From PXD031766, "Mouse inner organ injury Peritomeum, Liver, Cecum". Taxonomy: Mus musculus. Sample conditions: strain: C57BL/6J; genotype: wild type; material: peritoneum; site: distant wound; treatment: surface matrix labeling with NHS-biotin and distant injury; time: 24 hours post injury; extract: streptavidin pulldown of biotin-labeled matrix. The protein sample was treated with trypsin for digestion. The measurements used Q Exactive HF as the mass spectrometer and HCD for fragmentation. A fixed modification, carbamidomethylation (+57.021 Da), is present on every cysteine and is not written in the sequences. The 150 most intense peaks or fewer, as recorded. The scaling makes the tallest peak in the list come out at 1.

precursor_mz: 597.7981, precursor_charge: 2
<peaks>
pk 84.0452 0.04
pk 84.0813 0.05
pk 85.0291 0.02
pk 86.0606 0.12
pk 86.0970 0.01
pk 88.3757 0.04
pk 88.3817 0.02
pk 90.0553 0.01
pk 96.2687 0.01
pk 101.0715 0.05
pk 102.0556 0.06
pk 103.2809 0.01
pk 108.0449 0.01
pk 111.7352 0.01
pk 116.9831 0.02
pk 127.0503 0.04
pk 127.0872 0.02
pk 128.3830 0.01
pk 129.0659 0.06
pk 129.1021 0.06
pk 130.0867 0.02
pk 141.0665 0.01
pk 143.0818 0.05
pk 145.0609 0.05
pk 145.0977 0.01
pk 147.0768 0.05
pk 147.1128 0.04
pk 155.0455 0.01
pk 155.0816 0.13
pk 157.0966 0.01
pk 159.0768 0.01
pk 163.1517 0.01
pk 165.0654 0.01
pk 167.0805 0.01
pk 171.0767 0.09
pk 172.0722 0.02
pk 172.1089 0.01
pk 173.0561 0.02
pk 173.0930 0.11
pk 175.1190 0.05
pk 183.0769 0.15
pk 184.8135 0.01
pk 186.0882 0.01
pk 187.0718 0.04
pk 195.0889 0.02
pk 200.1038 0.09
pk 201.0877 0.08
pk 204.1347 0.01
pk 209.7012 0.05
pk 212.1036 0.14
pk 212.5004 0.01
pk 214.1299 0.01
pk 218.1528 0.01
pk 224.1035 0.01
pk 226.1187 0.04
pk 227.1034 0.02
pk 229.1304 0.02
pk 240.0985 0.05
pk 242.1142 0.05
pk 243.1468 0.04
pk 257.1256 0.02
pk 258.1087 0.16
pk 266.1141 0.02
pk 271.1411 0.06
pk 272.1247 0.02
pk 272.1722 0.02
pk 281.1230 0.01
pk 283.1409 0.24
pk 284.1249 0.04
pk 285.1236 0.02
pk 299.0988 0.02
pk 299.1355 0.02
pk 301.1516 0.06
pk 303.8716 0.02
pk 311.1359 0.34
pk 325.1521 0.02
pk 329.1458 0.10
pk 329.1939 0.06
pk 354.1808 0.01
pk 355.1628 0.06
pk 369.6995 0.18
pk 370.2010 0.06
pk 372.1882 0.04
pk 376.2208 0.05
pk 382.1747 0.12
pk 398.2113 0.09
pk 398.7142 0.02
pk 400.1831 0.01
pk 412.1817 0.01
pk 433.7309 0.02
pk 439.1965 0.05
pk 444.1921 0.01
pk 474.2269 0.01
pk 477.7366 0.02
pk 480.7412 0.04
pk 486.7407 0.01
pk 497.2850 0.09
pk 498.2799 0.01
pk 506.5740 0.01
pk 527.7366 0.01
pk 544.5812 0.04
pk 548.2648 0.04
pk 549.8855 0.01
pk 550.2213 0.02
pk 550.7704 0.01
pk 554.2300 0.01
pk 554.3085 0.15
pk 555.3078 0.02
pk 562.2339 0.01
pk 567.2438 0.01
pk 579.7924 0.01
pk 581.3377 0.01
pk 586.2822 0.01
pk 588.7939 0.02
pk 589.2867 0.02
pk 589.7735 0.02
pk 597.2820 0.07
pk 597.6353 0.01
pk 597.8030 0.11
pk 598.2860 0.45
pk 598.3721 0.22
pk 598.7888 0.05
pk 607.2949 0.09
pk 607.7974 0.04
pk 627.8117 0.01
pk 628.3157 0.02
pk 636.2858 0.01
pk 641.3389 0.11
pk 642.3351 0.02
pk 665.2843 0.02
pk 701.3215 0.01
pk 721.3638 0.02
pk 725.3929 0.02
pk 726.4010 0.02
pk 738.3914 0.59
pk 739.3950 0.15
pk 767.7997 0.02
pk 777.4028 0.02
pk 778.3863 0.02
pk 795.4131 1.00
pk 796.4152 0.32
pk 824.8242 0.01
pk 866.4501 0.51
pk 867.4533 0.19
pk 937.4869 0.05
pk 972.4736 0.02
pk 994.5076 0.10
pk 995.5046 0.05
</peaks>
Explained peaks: 175.1190 (y1 +R); 272.1722 (y2 +P); 329.1939 (y3 +G); 497.2850 (y5 +PA); 554.3085 (y6 +G); 641.3389 (y7 +S); 738.3914 (y8 +P); 369.6995 (y8^2); 795.4131 (y9 +G); 398.2113 (y9^2); 866.4501 (y10 +A); 433.7309 (y10^2); 937.4869 (y11 +A); 994.5076 (y12 +G); 201.0877 (b2 +EA); 258.1087 (b3 +G); 329.1458 (b4 +A); 400.1831 (b5 +A); 721.3638 (y8-NH3); 777.4028 (y9-H2O); 778.3863 (y9-NH3); 183.0769 (b2-H2O); 240.0985 (b3-H2O); 311.1359 (b4-H2O); 382.1747 (b5-H2O); 439.1965 (b6-H2O); 102.0556 (a1); 173.0930 (a2); 301.1516 (a4); 372.1882 (a5); 588.7939 (precursor-H2O^2); 589.2867 (precursor-NH3^2); 101.0715 (int. AG-CO); 127.0503 (int. SG-H2O); 127.0872 (int. GP-CO); 129.0659 (int. AG); 143.0818 (int. AA); 145.0609 (int. SG); 155.0816 (int. GP); 200.1038 (int. AGA); 224.1035 (int. GPS-H2O); 226.1187 (int. AGP); 242.1142 (int. GPS); 257.1256 (int. GAAG); 271.1411 (int. AGAA); 283.1409 (int. GPAG); 299.1355 (int. GPSG); 84.0452 (E-H2O immonium); 370.2010 (y8^2+i); 398.7142 (y9^2+i); 555.3078 (y6+i); 739.3950 (y8+i); 796.4152 (y9+i); 867.4533 (y10+i); 995.5046 (y12+i)
Call: EAGAAGPSGPAGPR
Est. probability: 99%
Chemical formula: C49H79N17O18 | Error: +2.3 ppm | Protein's organism: Mus musculus | Neutral mass: 1193.582 Da | Order not shown by the fragments: E1-A2, P10-A11